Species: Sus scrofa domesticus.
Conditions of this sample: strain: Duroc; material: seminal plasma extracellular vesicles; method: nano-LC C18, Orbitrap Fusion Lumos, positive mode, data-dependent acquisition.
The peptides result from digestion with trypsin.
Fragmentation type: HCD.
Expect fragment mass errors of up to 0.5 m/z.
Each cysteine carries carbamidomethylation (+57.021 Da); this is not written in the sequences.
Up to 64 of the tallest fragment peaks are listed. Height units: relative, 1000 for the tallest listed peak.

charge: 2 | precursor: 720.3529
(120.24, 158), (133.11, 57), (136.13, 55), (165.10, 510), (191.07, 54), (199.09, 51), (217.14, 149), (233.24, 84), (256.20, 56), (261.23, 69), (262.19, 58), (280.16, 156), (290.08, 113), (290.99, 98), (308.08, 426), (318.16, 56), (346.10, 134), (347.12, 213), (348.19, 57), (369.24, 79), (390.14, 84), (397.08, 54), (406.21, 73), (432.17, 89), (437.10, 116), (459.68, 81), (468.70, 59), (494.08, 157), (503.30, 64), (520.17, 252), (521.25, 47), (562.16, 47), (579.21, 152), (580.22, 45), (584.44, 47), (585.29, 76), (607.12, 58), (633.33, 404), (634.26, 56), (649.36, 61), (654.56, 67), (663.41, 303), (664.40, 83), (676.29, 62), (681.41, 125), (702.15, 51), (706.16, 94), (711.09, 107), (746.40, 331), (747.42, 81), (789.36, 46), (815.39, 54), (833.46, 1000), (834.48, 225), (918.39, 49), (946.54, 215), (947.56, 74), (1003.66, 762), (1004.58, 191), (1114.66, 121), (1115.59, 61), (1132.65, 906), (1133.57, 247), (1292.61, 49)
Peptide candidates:
1) FCEGLSILNRGSS, secure, 99%
Formula: C60H98N18O21S
Precursor mass error: +2.6 ppm
Share of listed intensity explained: 66%
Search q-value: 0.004
Observed mass: 1438.691 Da
Peptide ends: one end was not made by the enzyme
Stretches of unproven order: R10-S13
Explained peaks: 280.16 is a(2) | 290.08 is b(2)-H2O | 308.08 is b(2) | 406.21 is y(4) | 437.10 is b(3) | 494.08 is b(4) | 503.30 is y(5)-NH3 | 520.17 is y(5) | 521.25 is y(5) iso1 | 579.21 is a(5) | 607.12 is b(5) | 633.33 is y(6) | 634.26 is y(6) iso1 | 676.29 is b(6)-H2O | 711.09 is parent-H2O(2+) | 746.40 is y(7) | 747.42 is y(7) iso1 | 789.36 is b(7)-H2O | 815.39 is y(8)-H2O | 833.46 is y(8) | 834.48 is y(8) iso1 | 946.54 is y(9) | 947.56 is y(9) iso1 | 1003.66 is y(10) | 1004.58 is y(10) iso1 | 1114.66 is y(11)-H2O | 1132.65 is y(11) | 1133.57 is y(11) iso1 | 1292.61 is y(12)